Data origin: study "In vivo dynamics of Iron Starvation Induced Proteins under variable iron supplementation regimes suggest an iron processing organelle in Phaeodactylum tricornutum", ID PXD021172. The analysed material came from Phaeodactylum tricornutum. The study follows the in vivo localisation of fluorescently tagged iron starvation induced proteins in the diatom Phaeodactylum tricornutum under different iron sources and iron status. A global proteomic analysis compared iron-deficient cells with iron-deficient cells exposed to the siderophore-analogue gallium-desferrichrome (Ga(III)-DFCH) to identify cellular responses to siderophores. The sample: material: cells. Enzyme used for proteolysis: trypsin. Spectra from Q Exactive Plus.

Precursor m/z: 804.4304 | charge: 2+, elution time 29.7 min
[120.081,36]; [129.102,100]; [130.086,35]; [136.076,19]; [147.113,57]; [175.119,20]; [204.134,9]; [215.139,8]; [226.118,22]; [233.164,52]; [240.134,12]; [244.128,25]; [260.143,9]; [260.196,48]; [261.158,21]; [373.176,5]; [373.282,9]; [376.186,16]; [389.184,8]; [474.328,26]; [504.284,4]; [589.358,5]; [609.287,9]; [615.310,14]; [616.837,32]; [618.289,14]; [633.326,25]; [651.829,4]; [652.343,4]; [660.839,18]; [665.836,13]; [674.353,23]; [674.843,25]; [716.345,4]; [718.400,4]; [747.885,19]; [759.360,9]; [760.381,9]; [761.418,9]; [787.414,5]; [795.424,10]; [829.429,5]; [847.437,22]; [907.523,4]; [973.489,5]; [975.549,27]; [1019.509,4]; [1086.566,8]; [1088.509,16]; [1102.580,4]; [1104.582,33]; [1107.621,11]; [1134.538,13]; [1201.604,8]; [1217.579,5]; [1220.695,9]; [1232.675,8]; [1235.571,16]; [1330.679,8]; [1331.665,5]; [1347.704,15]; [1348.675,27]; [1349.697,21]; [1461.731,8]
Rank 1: LFDKEKEEDTLIK
Match probability: 99%
Mods: none | Chemical formula: C72H118N16O25 | Calculated mass: 1606.8454 Da | Precursor mass error: +0.5 ppm | Explained intensity: 78% | Bonds covered: 12 of 12 | Order not shown by the fragments: none
Annotated peaks:
120.081	imm(F)
129.102	y1-H2O
130.086	y1-NH3
147.113	y1
215.139	internal TL
233.164	a2
244.128	internal DK
260.196	y2
261.158	b2
373.282	y3
376.186	b3
474.328	y4
504.284	b4
589.358	y5
609.287	b10-H2O++
615.310	b5-H2O
616.837	y10++
618.289	b10++
633.326	b5
665.836	b11-H2O++
674.353	y11++
674.843	b11++
718.400	y6
747.885	y12++
761.418	b6
795.424	parent-H2O++
829.429	y7-H2O
847.437	y7
975.549	y8
1019.509	b8
1086.566	y9-H2O
1104.582	y9
1134.538	b9
1217.579	b10-H2O
1232.675	y10
1235.571	b10
1330.679	y11-NH3
1347.704	y11
1348.675	b11
1461.731	b12